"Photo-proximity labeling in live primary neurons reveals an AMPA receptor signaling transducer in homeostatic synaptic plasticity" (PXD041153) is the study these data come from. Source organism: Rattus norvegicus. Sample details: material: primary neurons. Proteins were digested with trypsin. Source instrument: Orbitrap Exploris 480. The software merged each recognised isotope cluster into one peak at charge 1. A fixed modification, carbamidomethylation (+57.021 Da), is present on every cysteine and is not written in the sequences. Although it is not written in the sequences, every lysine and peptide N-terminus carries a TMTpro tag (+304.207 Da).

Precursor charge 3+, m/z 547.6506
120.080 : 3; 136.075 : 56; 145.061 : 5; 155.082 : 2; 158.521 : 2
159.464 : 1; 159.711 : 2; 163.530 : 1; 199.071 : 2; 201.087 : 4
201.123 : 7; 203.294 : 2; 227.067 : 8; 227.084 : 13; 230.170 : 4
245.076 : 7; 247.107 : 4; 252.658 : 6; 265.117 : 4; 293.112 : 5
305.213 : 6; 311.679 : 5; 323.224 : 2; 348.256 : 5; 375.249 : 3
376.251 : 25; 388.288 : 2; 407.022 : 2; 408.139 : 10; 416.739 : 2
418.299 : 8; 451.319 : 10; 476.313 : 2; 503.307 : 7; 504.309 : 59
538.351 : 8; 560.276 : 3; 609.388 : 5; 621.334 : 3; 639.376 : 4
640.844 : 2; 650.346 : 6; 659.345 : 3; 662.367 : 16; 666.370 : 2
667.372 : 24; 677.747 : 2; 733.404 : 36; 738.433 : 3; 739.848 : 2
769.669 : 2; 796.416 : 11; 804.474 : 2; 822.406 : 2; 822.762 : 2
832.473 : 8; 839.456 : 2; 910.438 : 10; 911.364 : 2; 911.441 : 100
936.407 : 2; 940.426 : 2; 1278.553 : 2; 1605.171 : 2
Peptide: LEDAVAEASK (99%)
Mods: only the fixed ones | Share of listed intensity explained: 18% | Cleavages seen: 8 of 9 | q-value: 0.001 | Protein match: Serine/threonine-protein kinase MRCK beta (Cdc42bpb, Q7TT49) | Position in protein: 633-642
Assignments: 305.213 [whole tag]; 418.299 [b(1)]; 451.319 [y(1)]; 538.351 [y(2)]; 609.388 [y(3)]; 662.367 [b(3)]; 733.404 [b(4)]; 738.433 [y(4)]; 804.474 [a(5)]; 832.473 [b(5)]